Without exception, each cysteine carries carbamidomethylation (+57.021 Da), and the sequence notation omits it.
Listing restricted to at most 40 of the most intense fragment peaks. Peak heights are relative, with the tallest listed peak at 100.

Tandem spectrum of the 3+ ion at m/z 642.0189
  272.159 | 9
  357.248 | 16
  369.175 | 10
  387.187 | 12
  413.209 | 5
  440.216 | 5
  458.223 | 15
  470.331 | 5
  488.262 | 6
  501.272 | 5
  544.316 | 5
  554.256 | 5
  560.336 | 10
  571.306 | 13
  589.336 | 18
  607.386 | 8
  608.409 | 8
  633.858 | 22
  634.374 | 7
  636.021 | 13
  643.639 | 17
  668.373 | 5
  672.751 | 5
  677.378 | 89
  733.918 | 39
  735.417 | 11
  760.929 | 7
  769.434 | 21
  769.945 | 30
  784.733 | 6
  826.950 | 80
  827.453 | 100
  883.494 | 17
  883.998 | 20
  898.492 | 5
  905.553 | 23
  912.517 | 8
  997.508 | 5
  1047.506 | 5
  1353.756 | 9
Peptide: TGIDAISFDVANIHLPIK - near certain
Chemical formula: C88H142N22O26 | Theoretical neutral mass: 1923.0466 Da | Mass error: -6.1 ppm | Backbone bonds with an ion: 10 of 17 | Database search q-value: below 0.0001 | Measured neutral mass: 1923.035 Da | Order not fixed by the main ion series: T1-G2, F8-V10, A11-I13, P16-K18
Marked peaks: 827.45 y15++ isotope; 677.38 y12++; 826.95 y15++; 733.92 y13++; 905.55 y8; 633.86 y11++; 769.43 y14++; 884.00 y16++ isotope; 883.49 y16++; 357.25 y3; 458.22 b5; 571.31 b6; 636.02 prec-H2O+++; 387.19 b4; 369.18 b4-H2O; 272.16 b3; 1353.76 y12; 607.39 y5; 760.93 y14-NH3++; 440.22 b5-H2O; 470.33 y4; 668.37 y12-H2O++

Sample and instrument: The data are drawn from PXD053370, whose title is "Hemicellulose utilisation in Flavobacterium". Sample species: Flavobacterium sp. F52. Experimental condition: strain: DSM2064 (UW101); material: whole cells; medium: minimal A medium with xyloglucan. Proteins were digested with trypsin. Which instrument? Orbitrap Fusion.